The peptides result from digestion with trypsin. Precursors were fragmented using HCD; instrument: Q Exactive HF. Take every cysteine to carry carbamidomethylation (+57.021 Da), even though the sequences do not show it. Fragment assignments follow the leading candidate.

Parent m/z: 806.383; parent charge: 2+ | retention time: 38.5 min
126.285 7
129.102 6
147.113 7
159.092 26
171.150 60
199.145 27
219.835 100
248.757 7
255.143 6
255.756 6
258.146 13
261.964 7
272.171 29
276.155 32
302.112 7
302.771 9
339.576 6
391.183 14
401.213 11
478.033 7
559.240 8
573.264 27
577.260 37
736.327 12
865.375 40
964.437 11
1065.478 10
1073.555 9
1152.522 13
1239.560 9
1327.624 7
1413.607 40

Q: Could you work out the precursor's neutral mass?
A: 1610.751 Da, the result of (m/z minus 1.00728) times 2.

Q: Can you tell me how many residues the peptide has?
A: 15 residues long.

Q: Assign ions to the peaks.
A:
| m/z | ion |
|---|---|
| 272.171 | y2+ |
| 401.213 | y3+ |
| 573.264 | y5+ |
| 736.327 | y6+ |
| 865.375 | y7+ |
| 964.437 | y8+ |
| 1065.478 | y9+ |
| 1152.522 | y10+ |
| 1239.560 | y11+ |
| 1413.607 | y13+ |
| 199.145 | b2+ |
| 255.143 | y2-NH3+ |
| 171.150 | a2+ |

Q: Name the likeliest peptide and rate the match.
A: VVSSSSTVEYGDEPR (secure)

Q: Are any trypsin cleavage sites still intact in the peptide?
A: No missed sites.